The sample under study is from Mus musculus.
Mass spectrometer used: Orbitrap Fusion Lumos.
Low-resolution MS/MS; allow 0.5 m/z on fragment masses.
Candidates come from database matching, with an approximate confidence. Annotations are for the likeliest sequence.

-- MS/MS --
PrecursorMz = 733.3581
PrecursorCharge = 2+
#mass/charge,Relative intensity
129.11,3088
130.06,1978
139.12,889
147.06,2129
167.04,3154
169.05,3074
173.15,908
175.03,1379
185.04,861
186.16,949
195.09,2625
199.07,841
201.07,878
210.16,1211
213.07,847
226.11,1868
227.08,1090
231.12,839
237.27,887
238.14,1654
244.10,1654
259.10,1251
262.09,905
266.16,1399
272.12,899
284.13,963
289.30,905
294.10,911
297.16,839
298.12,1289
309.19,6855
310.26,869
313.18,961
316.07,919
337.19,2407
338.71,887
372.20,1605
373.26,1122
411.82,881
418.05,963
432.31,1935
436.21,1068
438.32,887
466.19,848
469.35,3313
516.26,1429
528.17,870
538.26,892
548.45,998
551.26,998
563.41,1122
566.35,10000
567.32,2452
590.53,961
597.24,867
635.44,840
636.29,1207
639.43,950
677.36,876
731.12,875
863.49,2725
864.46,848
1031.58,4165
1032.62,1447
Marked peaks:
ion	m/z
y1 +K	147.06
y3 +PQ	372.20
y4 +P	469.35
y5 +P	566.35
y8 +PAE	863.49
y8++	432.31
y10 +PA	1031.58
y10++	516.26
y1-H2O	129.11
y6-H2O	677.36
b3-H3PO4	238.14
b4-H3PO4	337.19
y5 isotope	567.32
y8 isotope	864.46
y10 isotope	1032.62
Peptide call: AS(ph)PVPAPAEPPPQK
Match confidence: 0.98
Formula: C63H101N16O22P
Precursor error: +0.2 ppm
Backbone bonds with an ion: 6 of 13
Taxon: Mus musculus
Precursor neutral mass: 1464.702 Da
Residues the ladder does not order: A1-V4, P5-A6, P7-E9, P12-Q13